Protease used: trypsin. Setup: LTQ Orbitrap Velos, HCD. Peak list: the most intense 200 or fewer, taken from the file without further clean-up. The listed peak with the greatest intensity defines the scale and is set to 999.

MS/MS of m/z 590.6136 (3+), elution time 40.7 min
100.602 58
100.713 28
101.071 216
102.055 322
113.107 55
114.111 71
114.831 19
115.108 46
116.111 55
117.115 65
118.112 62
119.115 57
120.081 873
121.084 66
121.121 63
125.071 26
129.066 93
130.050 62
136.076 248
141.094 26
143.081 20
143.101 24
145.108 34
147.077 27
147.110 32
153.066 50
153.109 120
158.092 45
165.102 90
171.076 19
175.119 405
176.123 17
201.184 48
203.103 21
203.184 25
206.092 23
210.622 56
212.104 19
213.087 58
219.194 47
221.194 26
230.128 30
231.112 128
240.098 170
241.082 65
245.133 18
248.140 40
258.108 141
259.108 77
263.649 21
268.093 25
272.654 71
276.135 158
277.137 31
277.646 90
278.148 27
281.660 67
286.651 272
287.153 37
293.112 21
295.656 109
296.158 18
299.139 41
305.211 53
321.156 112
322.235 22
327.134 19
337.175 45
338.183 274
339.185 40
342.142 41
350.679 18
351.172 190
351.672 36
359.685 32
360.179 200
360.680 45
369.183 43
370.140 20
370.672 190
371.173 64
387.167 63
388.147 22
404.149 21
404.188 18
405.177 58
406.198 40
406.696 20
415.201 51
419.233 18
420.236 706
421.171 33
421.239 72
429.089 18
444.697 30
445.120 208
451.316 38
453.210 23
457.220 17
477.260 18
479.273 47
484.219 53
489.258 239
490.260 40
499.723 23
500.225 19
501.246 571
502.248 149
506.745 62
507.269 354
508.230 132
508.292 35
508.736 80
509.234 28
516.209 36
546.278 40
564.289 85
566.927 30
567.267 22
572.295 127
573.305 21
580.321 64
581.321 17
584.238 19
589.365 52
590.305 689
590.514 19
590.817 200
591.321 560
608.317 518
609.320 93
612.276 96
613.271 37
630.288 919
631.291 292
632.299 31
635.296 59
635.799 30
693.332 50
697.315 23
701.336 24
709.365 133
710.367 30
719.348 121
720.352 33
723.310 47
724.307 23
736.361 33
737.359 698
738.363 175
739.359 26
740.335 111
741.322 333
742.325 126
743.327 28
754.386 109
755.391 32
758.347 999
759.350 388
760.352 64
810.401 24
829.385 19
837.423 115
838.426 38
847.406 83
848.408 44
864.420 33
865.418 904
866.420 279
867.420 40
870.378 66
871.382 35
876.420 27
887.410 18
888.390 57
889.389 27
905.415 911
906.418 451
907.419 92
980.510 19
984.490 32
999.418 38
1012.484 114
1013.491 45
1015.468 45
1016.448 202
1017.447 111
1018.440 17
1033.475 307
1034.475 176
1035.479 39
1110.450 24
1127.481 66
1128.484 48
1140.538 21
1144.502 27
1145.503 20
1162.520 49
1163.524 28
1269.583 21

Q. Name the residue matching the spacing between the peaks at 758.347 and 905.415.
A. The step is 147.068; phenylalanine (F) has residue mass 147.068 and matches it.

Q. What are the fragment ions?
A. 175.12 -> y1 +R, 338.18 -> y2 +Y, 501.25 -> y3 +Y, 630.29 -> y4 +E, 758.35 -> y5 +Q, 905.42 -> y6 +F, 453.21 -> y6++, 1033.48 -> y7 +Q, 1162.52 -> y8 +E, 420.24 -> b1 +[iTRAQ8plex]-D, 507.27 -> b2 +S, 608.32 -> b3 +T, 737.36 -> b4 +E, 865.42 -> b5 +Q, 1012.48 -> b6 +F, 1140.54 -> b7 +Q, 1269.58 -> b8 +E, 158.09 -> y1-NH3, 321.16 -> y2-NH3, 484.22 -> y3-NH3, 612.28 -> y4-H2O, 740.34 -> y5-H2O, 741.32 -> y5-NH3, 370.67 -> y5-H2O++, 887.41 -> y6-H2O, 888.39 -> y6-NH3, 444.70 -> y6-NH3++, 1015.47 -> y7-H2O, 1016.45 -> y7-NH3, 508.23 -> y7-H2O++, 1144.50 -> y8-H2O, 489.26 -> b2-H2O, 719.35 -> b4-H2O, 847.41 -> b5-H2O, 479.27 -> a2, 580.32 -> a3, 709.37 -> a4, 837.42 -> a5, 984.49 -> a6, 240.10 -> internal EQ-H2O, 248.14 -> internal QF-CO, 258.11 -> internal EQ, 276.14 -> internal QF, 293.11 -> internal EY, 299.14 -> internal YY-CO, 327.13 -> internal YY, 387.17 -> internal EQF-H2O, 404.19 -> internal QFQ, 405.18 -> internal EQF, 421.17 -> internal QEY, 584.24 -> internal QEYY, 101.07 -> imm(Q), 102.06 -> imm(E), 136.08 -> imm(Y), 305.21 -> intact tag, 113.11 -> reporter ion, 114.11 -> reporter ion, 115.11 -> reporter ion, 116.11 -> reporter ion, 117.12 -> reporter ion, 118.11 -> reporter ion, 119.12 -> reporter ion, 121.12 -> reporter ion, 176.12 -> y1 iso1, 277.14 -> internal QF iso1, 339.19 -> y2 iso1, 371.17 -> y5-H2O++ iso1, 421.24 -> b1 iso1, 490.26 -> b2-H2O iso1, 502.25 -> y3 iso1, 508.74 -> y7-H2O++ iso1, 509.23 -> y7-H2O++ iso2, 581.32 -> a3 iso1, 609.32 -> b3 iso1, 613.27 -> y4-H2O iso1, 631.29 -> y4 iso1, 632.30 -> y4 iso2, 710.37 -> a4 iso1, 720.35 -> b4-H2O iso1, 738.36 -> b4 iso1, 739.36 -> b4 iso2, 742.33 -> y5-NH3 iso1, 743.33 -> y5-NH3 iso2, 759.35 -> y5 iso1, 760.35 -> y5 iso2, 838.43 -> a5 iso1, 848.41 -> b5-H2O iso1, 866.42 -> b5 iso1, 867.42 -> b5 iso2, 889.39 -> y6-NH3 iso1, 906.42 -> y6 iso1, 907.42 -> y6 iso2, 1013.49 -> b6 iso1, 1017.45 -> y7-NH3 iso1, 1018.44 -> y7-NH3 iso2, 1034.48 -> y7 iso1, 1035.48 -> y7 iso2, 1145.50 -> y8-H2O iso1, 1163.52 -> y8 iso1

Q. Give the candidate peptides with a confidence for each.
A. [iTRAQ8plex]-DSTEQFQEYYR
Posterior probability: 99%

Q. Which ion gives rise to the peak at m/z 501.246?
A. The peak at m/z 501.246 is y3: the last 3 residues (YYR), charge 1+.

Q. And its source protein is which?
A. WD repeat domain 47 (Wdr47, G3V9M3, Rattus norvegicus), residues 430 to 440.